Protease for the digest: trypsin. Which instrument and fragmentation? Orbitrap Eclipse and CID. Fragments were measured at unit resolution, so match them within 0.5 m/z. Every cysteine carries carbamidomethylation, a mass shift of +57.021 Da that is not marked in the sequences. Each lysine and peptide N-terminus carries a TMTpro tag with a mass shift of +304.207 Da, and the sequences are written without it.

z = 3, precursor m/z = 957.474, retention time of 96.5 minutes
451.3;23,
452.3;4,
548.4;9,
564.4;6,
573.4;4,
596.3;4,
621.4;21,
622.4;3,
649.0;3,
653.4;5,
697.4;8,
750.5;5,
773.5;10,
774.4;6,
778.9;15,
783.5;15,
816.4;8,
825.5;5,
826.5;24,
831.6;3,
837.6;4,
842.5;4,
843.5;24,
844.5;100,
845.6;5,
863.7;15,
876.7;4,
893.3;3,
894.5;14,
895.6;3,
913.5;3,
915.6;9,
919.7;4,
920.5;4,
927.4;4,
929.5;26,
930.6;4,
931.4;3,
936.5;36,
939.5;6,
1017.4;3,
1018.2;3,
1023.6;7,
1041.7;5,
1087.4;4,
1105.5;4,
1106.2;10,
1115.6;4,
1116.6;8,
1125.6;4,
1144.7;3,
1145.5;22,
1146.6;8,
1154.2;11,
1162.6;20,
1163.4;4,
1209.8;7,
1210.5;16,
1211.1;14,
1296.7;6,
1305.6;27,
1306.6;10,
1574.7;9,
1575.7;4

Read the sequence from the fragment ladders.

The precursor is at m/z 957.474, its charge is 3+, and its neutral mass is 2869.400 Da.

With water plus a proton (19.018) as the starting point, the y ladder from the C-terminus reads:
y1 451.3: +432.3 = K(+304.21)
y2 564.4: +113.1 = L/I
y3 621.4: +57.0 = G
y4 750.5: +129.1 = E
y5 837.6: +87.1 = S
y6 894.5: +56.9 = G
y7 1023.6: +129.1 = E
y8 1209.8: +186.2 = W
y9 1296.7: +86.9 = S
MH+ exceeds the last y ion by 1573.7, corresponding to a gap, left open

b-ion ladder, read starting at the N-terminus, from a single proton (1.007):
b ion 773.5: +772.5 = a gap, left open
b ion 1145.5: +372.0 = maybe W + W
b ion 1305.6: +160.1 = C(+57.02)
b ion 1574.7: +269.1 = a mass that would fit L/I + R

What the steps support is {772.5}{372.0}C{269.1}SWEGSEGLK; they leave the rest open. Any L could be I.

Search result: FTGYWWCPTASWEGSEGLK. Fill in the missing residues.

[+304.2071]-FTGY weighs 772.408, for the gap of 772.5.
WW weighs 372.159, for the gap of 372.0.
PTA weighs 269.138, for the gap of 269.1.
Calculated mass 2869.403 Da; observed 2869.400 Da.

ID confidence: confident
Ion assignments:
* 1305.6 = b7
* 451.3 = y1
* 1145.5 = b6
* 621.4 = y3
* 1210.5 = b18++ or y18++
* 778.9 = b10-H2O++
* 783.5 = y12++
* 863.7 = y13++
* 894.5 = y6
* 1154.2 = b17++
* 773.5 = b4
* 1306.6 = b7 13C
* 1574.7 = b10
* 915.6 = b12-H2O++
* 1146.6 = b6 13C
* 1116.6 = b16-H2O++
* 1023.6 = y7
* 1209.8 = y8
* 1296.7 = y9
* 564.4 = y2
* 750.5 = y4
* 1575.7 = b10 13C
* 1125.6 = b16++
* 837.6 = y5
* 895.6 = y6 13C
* 831.6 = b11++
* 649.0 = y9++
* 1017.4 = b14++
* 622.4 = y3 13C